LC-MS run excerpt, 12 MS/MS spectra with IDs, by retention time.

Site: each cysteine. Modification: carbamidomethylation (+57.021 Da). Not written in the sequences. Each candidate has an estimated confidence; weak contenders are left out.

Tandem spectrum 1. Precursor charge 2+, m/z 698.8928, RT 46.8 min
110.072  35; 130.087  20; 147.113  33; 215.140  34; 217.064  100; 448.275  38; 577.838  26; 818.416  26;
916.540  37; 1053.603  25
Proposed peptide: ELTHNLQLTSLK
Confidence: probable
Molecular formula: C61H105N17O20; Intensity explained: 73%; Cleavages seen: 5 of 11; Source protein: Phosphoribosylformylglycinamidine synthase (IGS65_007835, A0AAX1K1G7)
Ions assigned:
  147.113 y1
  448.275 y4
  916.540 y8
  1053.603 y9
  577.838 y10++
  130.087 y1-NH3
  818.416 b7-H2O
  215.140 a2
  110.072 Imm-H

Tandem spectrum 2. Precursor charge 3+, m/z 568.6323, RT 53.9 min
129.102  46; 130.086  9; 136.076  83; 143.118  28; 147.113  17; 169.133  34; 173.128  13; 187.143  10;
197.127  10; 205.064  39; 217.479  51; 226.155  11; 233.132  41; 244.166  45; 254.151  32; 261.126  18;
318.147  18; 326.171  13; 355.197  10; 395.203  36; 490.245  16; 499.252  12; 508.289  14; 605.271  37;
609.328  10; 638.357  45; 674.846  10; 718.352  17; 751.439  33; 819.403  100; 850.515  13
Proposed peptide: M[Oxidation]LSSQYQVISGHLPK
Confidence: probable
Molecular formula: C75H122N20O23S; Intensity explained: 48%; Cleavages seen: 6 of 14
Ions assigned:
  147.113 y1
  244.166 y2
  638.357 y6
  751.439 y7
  850.515 y8
  261.126 b2
  129.102 y1-H2O
  130.086 y1-NH3
  226.155 y2-H2O
  197.127 b2-CH4SO
  499.252 b5-CH4SO
  233.132 a2
  395.203 internal ISGH
  136.076 Imm-Y

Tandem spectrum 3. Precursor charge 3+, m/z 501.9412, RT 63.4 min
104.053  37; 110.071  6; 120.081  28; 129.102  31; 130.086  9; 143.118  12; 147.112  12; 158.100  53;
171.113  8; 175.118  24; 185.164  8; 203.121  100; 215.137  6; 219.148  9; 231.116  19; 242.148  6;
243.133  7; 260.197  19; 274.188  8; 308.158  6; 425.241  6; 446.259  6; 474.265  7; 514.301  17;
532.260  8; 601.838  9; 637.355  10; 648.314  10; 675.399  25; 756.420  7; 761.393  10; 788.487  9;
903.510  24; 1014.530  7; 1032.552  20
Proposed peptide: MVAGLEDITKGELK
Confidence: confident
Molecular formula: C65H114N16O22S; Intensity explained: 64%; Cleavages seen: 9 of 13; Source protein: Multiple sugar-binding transport ATP-binding protein MsmK (msmK, Q00752)
Ions assigned:
  147.112 y1
  260.197 y2
  446.259 y4
  675.399 y6
  788.487 y7
  903.510 y8
  1032.552 y9
  601.838 y11++
  637.355 y12++
  231.116 b2
  129.102 y1-H2O
  130.086 y1-NH3
  1014.530 y9-H2O
  203.121 a2
  143.118 internal VA-CO
  171.113 internal VA
  215.137 internal IT
  242.148 internal AGL
  243.133 internal LE
  104.053 Imm-M

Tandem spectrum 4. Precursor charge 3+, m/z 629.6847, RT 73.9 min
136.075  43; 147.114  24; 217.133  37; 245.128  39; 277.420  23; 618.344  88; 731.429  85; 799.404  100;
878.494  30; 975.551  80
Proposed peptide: IIYHSQGLPFIAEATVK
Confidence: probable
Molecular formula: C89H139N21O24; Intensity explained: 96%; Cleavages seen: 6 of 16; Source protein: AAA family ATPase (IGS65_001760, A0AAX1K3D5)
Ions assigned:
  147.114 y1
  618.344 y6
  731.429 y7
  878.494 y8
  975.551 y9
  799.404 b7
  217.133 internal PF-CO
  245.128 internal PF
  136.075 Imm-Y

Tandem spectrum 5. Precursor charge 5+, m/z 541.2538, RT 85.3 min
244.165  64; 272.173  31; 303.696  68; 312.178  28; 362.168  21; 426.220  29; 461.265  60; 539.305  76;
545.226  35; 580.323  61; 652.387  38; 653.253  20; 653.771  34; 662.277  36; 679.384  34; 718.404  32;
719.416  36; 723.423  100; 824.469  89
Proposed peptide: EDASHMLHADFSYYNPTAILNHR
Confidence: probable
Molecular formula: C119H172N34O37S; Intensity explained: 55%; Cleavages seen: 7 of 22
Ions assigned:
  312.178 y2
  426.220 y3
  539.305 y4
  652.387 y5
  723.423 y6
  824.469 y7
  461.265 y8++
  545.226 b10-H2O++
  662.277 b12-H2O++

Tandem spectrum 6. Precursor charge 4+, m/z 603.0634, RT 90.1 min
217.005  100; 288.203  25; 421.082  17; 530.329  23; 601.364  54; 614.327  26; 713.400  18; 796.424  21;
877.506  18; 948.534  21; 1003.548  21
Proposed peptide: KNNVASVTFADNEAAYLAGIAAAK
Confidence: probable
Molecular formula: C106H169N29O35; Intensity explained: 53%; Cleavages seen: 6 of 23; Source protein: BMP family protein (lpp, Q4U3W7)
Ions assigned:
  530.329 y6
  601.364 y7
  877.506 y9
  948.534 y10
  614.327 b6
  713.400 b7
  796.424 b8-H2O

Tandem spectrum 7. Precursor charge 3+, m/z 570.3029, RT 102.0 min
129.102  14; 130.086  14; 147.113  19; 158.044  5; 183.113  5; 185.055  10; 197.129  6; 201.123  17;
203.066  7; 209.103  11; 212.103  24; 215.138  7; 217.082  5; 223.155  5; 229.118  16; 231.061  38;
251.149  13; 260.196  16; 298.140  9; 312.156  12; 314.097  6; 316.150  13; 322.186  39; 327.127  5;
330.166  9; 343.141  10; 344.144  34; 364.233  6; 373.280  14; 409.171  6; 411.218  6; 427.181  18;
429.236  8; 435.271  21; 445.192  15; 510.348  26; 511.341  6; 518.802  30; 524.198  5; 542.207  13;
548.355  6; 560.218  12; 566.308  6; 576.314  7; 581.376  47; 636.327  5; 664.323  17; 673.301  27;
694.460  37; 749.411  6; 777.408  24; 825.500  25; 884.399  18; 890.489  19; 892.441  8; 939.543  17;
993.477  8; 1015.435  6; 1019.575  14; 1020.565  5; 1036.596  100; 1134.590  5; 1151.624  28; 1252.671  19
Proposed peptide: IDDQRYLNGNFLIK
Confidence: probable
Molecular formula: C77H121N21O23; Intensity explained: 16%; Cleavages seen: 5 of 13; Source protein: Probable bifunctional oligoribonuclease and PAP phosphatase NrnA (nrnA, Q8DTN6)
Ions assigned:
  147.113 y1
  260.196 y2
  373.280 y3
  229.118 b2
  344.144 b3
  129.102 y1-H2O
  130.086 y1-NH3
  201.123 a2
  316.150 a3

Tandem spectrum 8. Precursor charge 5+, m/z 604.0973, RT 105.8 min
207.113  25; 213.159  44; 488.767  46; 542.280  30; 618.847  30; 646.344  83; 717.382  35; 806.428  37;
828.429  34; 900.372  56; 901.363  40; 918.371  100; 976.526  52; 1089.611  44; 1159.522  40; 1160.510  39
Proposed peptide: ENMHYAATLAGMAFSNAFLGINHSLAHK
Confidence: probable
Molecular formula: C134H202N38O38S2; Intensity explained: 60%; Cleavages seen: 7 of 27; Source protein: Aldehyde-alcohol dehydrogenase (adhE, A0AAX1K2M4)
Ions assigned:
  806.428 y7
  976.526 y9
  488.767 y9++
  1089.611 y10
  618.847 y11++
  828.429 y15++
  918.371 b8
  1159.522 b11
  900.372 b8-H2O

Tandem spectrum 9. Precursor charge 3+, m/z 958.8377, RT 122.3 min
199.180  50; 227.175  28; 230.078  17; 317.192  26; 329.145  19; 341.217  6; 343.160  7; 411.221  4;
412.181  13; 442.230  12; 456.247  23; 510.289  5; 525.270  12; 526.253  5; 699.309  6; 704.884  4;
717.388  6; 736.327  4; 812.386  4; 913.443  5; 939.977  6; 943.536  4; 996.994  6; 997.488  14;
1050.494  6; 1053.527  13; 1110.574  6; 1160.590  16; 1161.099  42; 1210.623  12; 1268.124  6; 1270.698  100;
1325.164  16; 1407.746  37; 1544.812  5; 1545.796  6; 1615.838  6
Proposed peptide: LINDVTIIDDFAHHPTEIIATLDAAR
Confidence: probable
Molecular formula: C128H204N34O41; Intensity explained: 75%; Cleavages seen: 12 of 25; Source protein: UDP-N-acetylmuramate--L-alanine ligase (murC, Q8DSP4)
Ions assigned:
  317.192 y3
  717.388 y7
  1270.698 y12
  1407.746 y13
  1544.812 y14
  1615.838 y15
  996.994 y18++
  1053.527 y19++
  1160.590 y21++
  227.175 b2
  341.217 b3
  456.247 b4
  199.180 a2
  230.078 internal ND
  329.145 internal NDV
  343.160 internal IND
  442.230 internal INDV
  1161.099 y21++ M+1

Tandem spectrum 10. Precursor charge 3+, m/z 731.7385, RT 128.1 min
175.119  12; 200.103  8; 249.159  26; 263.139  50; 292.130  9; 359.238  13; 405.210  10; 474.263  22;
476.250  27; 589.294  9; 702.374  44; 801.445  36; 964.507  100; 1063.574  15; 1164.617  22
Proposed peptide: IYQAILGAAQTVYVLDDALR
Confidence: confident
Molecular formula: C100H161N25O30; Intensity explained: 100%; Cleavages seen: 11 of 19; Source protein: ATP-cone domain-containing protein (IGS65_003270, A0AAX1K463)
Ions assigned:
  175.119 y1
  359.238 y3
  474.263 y4
  589.294 y5
  702.374 y6
  801.445 y7
  964.507 y8
  1063.574 y9
  1164.617 y10
  405.210 b3
  476.250 b4
  249.159 a2
  200.103 internal QA
  263.139 internal VY
  292.130 internal YQ

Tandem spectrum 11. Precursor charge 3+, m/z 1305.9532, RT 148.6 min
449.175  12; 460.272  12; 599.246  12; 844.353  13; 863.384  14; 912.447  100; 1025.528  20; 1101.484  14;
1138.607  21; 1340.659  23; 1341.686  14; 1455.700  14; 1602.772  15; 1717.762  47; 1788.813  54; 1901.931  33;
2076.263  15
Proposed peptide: LDNDASIDWALGVMNEGNVIADFDSDLIGNGSHAELK
Confidence: probable
Molecular formula: C168H259N45O61S; Intensity explained: 85%; Cleavages seen: 12 of 36; Source protein: Fe-S cluster assembly protein SufD (sufD, A0AAX1K0Z8)
Ions assigned:
  460.272 y4
  912.447 y9
  1025.528 y10
  1138.607 y11
  1340.659 y13
  1455.700 y14
  1602.772 y15
  1717.762 y16
  1788.813 y17
  1901.931 y18
  844.353 b8
  1101.484 b10

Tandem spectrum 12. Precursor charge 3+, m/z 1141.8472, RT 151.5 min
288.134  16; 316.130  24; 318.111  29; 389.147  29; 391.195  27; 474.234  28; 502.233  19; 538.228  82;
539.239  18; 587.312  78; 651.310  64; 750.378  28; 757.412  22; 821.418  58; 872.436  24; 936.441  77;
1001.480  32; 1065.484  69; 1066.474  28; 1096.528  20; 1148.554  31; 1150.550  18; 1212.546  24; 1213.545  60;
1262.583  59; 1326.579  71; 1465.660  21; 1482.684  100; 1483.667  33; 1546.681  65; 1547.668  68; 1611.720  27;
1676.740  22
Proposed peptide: GEMALGQNPVVAYMTWEGYNFEDAVIM[Oxidation]SER
Confidence: probable
Molecular formula: C150H223N37O49S3; Intensity explained: 76%; Cleavages seen: 14 of 29; Source protein: DNA-directed RNA polymerase subunit beta (rpoB, Q8DS46)
Ions assigned:
  391.195 y3
  538.228 y4
  651.310 y5
  750.378 y6
  821.418 y7
  936.441 y8
  1065.484 y9
  1212.546 y10
  1326.579 y11
  1546.681 y13
  318.111 b3
  389.147 b4
  502.233 b5
  1096.528 b11
  587.312 y5-CH4SO
  757.412 y7-CH4SO
  1001.480 y9-CH4SO
  1148.554 y10-CH4SO
  1482.684 y13-CH4SO
  1611.720 y14-CH4SO
  1150.550 b12-NH3
  474.234 a5
  288.134 internal TW
  316.130 internal WE

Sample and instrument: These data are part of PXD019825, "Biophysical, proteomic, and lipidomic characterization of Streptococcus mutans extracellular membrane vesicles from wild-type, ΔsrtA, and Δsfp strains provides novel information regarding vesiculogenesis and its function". The biological material was derived from Streptococcus mutans serotype C. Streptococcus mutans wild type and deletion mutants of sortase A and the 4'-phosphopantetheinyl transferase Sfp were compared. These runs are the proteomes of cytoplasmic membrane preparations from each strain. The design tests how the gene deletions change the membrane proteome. Sample conditions: material: cytoplasmic membrane; medium: Terleckyj defined medium; genotype: sfp deletion. Enzyme: trypsin. The mass spectrometer was Q Exactive HF.